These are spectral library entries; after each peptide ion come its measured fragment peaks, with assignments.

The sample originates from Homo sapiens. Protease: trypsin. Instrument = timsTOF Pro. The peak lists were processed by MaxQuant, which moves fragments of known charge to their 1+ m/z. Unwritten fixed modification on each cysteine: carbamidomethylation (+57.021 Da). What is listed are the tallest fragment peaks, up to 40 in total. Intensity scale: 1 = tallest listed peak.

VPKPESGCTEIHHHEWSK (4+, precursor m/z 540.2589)
Peak: 273.154 / 0.08; Peak: 310.179 / 0.10; Peak: 410.201 / 0.10; Peak: 435.208 / 0.11 y10+++; Peak: 435.885 / 0.10; Peak: 484.241 / 0.20; Peak: 494.643 / 0.09; Peak: 507.562 / 0.10 y12+++; Peak: 515.490 / 0.11 y17++++; Peak: 531.705 / 0.11
Peak: 534.315 / 0.10; Peak: 568.934 / 0.12; Peak: 574.769 / 0.08; Peak: 593.276 / 0.12 y9-NH3++; Peak: 613.275 / 0.08; Peak: 630.294 / 0.10; Peak: 637.268 / 0.08; Peak: 637.287 / 0.11; Peak: 654.310 / 0.08; Peak: 654.628 / 0.12 y16+++
Peak: 655.315 / 0.16; Peak: 677.365 / 0.10 b7-H2O; Peak: 686.330 / 0.16 y5; Peak: 688.316 / 0.12; Peak: 724.333 / 0.09; Peak: 728.361 / 0.08; Peak: 732.327 / 0.09 y11++; Peak: 804.362 / 0.23 y13++; Peak: 823.385 / 0.22 y6; Peak: 917.404 / 1.00 y15++
Peak: 917.920 / 0.25; Peak: 987.429 / 0.12; Peak: 1012.445 / 0.09; Peak: 1078.436 / 0.18; Peak: 1303.609 / 0.26 y10; Peak: 1736.741 / 0.23 y14; Peak: 1816.836 / 0.26; Peak: 1833.814 / 0.65 y15; Peak: 1835.810 / 0.82; Peak: 2058.938 / 0.14 y17
Estimated probability: 0.99